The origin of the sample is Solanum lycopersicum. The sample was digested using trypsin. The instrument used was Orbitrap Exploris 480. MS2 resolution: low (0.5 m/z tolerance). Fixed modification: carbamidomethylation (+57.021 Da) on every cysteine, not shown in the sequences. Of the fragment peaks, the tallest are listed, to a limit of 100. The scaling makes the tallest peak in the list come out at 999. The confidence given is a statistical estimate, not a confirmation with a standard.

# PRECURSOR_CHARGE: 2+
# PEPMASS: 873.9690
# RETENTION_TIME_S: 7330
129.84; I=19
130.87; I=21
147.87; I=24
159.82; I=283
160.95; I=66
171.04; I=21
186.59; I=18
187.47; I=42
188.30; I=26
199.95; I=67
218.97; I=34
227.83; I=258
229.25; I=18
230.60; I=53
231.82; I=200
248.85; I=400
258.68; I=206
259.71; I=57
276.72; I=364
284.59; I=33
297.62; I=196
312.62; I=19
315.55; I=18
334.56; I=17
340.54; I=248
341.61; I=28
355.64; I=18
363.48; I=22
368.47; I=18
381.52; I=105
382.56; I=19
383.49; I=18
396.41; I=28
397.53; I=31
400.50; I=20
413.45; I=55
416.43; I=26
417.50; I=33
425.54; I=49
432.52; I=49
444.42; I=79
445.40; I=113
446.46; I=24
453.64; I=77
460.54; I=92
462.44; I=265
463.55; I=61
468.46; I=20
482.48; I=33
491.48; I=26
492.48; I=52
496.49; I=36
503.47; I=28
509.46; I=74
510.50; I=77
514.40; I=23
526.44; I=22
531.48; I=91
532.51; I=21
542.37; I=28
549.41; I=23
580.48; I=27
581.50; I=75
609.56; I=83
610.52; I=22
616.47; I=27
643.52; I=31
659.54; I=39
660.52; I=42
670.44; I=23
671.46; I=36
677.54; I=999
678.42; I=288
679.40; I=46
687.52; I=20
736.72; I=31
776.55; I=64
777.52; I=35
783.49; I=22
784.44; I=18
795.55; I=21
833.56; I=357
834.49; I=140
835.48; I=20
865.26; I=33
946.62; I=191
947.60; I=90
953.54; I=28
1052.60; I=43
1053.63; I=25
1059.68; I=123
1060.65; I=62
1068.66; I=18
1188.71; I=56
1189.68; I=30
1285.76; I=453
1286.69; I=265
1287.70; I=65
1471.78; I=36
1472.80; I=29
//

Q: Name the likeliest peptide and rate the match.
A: QFWPELIGVPAQYAK 0.99

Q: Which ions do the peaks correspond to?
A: [(509.46, "y4"), (580.48, "y5"), (677.54, "y6"), (776.55, "y7"), (833.56, "y8"), (946.62, "y9"), (1059.68, "y10"), (1188.71, "y11"), (1285.76, "y12"), (643.52, "y12^2"), (462.44, "b3"), (659.54, "y6-H2O"), (444.42, "b3-H2O"), (445.40, "b3-NH3"), (542.37, "b4-NH3"), (670.44, "b5-H2O"), (671.46, "b5-NH3"), (783.49, "b6-H2O"), (953.54, "b8-H2O"), (1052.60, "b9-H2O"), (531.48, "a4"), (446.46, "b3-NH3 M+1"), (463.55, "b3 M+1"), (678.42, "y6 M+1"), (777.52, "y7 M+1"), (834.49, "y8 M+1"), (947.60, "y9 M+1"), (1060.65, "y10 M+1"), (1189.68, "y11 M+1"), (1286.69, "y12 M+1")]